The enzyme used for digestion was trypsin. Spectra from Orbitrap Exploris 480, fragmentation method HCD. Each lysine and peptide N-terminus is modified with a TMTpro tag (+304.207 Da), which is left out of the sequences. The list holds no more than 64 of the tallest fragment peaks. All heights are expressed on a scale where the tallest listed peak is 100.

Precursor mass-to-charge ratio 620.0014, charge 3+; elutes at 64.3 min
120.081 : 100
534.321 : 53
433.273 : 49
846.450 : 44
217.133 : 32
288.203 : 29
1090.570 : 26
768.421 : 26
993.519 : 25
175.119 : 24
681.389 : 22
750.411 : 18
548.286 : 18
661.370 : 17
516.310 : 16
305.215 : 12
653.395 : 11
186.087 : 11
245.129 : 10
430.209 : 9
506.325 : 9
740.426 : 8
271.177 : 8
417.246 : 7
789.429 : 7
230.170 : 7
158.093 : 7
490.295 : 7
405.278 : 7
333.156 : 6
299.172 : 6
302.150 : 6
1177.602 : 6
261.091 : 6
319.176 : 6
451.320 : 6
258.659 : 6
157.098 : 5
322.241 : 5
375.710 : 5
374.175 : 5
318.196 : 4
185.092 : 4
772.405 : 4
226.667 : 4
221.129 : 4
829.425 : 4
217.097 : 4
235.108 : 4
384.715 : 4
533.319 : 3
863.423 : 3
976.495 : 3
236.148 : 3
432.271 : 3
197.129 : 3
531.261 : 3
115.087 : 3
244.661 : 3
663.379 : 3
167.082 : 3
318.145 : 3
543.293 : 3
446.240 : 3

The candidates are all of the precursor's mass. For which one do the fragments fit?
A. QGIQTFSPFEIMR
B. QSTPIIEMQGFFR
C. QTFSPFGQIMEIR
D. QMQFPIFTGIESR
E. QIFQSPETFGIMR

C - QTFSPFGQIMEIR. Matches (b and y ions) = 4 for A, 2 for B, 14 for C, 2 for D and 2 for E.

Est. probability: 99%
Interpreted peaks: 120.08 is immonium F | 157.10 is SP-CO internal | 158.09 is y1-NH3 | 167.08 is SP-H2O internal | 175.12 is y1 | 185.09 is SP internal | 186.09 is GQ internal | 217.10 is FS-H2O internal | 217.13 is PF-CO internal | 235.11 is FS internal | 245.13 is PF internal | 261.09 is ME internal | 271.18 is y2-NH3 | 288.20 is y2 | 299.17 is GQI internal | 302.15 is PFG internal | 305.22 is intact tag | 333.16 is FGQ internal | 374.18 is IME internal | 405.28 is a1 | 417.25 is y3 | 430.21 is PFGQ internal | 433.27 is b1 | 446.24 is FGQI internal | 506.33 is a2 | 516.31 is b2-H2O | 531.26 is y4-NH3 | 534.32 is b2 | 543.29 is PFGQI internal | 548.29 is y4 | 653.40 is a3 | 661.37 is y5 | 663.38 is b3-H2O | 681.39 is b3 | 740.43 is a4 | 750.41 is b4-H2O | 768.42 is b4 | 772.41 is y6-NH3 | 789.43 is y6 | 829.43 is y7-NH3 | 846.45 is y7 | 976.50 is y8-NH3 | 993.52 is y8 | 1090.57 is y9 | 1177.60 is y10